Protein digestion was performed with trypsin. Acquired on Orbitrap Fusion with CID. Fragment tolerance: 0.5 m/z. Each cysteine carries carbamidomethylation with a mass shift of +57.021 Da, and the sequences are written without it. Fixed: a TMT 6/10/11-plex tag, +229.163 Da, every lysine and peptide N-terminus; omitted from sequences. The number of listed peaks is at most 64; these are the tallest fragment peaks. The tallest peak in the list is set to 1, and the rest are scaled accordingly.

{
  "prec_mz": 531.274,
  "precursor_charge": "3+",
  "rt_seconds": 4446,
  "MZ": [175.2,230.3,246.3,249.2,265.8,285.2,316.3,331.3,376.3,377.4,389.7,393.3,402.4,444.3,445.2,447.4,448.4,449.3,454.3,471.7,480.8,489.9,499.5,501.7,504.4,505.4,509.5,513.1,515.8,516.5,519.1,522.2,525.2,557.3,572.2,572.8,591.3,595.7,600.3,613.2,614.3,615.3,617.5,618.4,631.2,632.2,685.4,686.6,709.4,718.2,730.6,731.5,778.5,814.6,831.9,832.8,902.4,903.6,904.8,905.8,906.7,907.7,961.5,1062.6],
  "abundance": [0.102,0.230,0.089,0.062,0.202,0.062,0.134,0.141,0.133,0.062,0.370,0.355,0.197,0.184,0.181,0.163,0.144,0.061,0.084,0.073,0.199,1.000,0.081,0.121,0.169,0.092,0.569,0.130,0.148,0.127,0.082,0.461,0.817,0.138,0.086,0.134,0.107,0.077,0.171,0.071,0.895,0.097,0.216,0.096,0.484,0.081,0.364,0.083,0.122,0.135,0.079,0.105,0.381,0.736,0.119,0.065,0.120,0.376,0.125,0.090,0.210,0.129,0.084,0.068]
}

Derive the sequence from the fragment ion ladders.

A precursor at m/z 531.274 with charge 3+ means a neutral mass of 1590.800 Da.

y fragments, read from the C-terminus, starting with one water and one proton (19.018):
y1 175.2: +156.2 = R
y2 246.3: +71.1 = A
y3 393.3: +147.0 = F
y? 778.5: +385.2 = an unassigned stretch
Spacing between the final y ion and MH+: 813.3 = an unassigned stretch

We read the b series from the N-terminus, starting from a proton (1.007):
b1 331.3: +330.3 = T with the terminal +229.16
b2 402.4: +71.1 = A
b3 499.5: +97.1 = P
b? 685.4: +185.9 = tentatively W, or A + D, or E + G, or S + V, order unknown
b? 814.6: +129.2 = E
b? 961.5: +146.9 = F
b? 1062.6: +101.1 = T

Joining the ladders at b 1062.6 and y 393.3: 136.9 = H

Partial sequence: TAP<185.9>EFTHFAR.

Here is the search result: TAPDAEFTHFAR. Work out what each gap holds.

185.9: DA, 186.064 by calculation
Total: 1590.799 Da calculated, 1590.800 Da from the precursor.

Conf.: 0.99
Fragment annotation:
175.2	y1
246.3	y2
265.8	y4(2+)
316.3	y5(2+)
331.3	b1
376.3	y3-NH3
389.7	y6(2+)
393.3	y3
402.4	b2
454.3	y7(2+)
489.9	y8(2+)
499.5	b3
525.2	precursor-H2O(3+)
595.7	y10(2+)
600.3	b9(2+)
631.2	y11(2+) or y5
685.4	b5
686.6	b5+i
709.4	b11(2+)
778.5	y6
814.6	b6
961.5	b7
1062.6	b8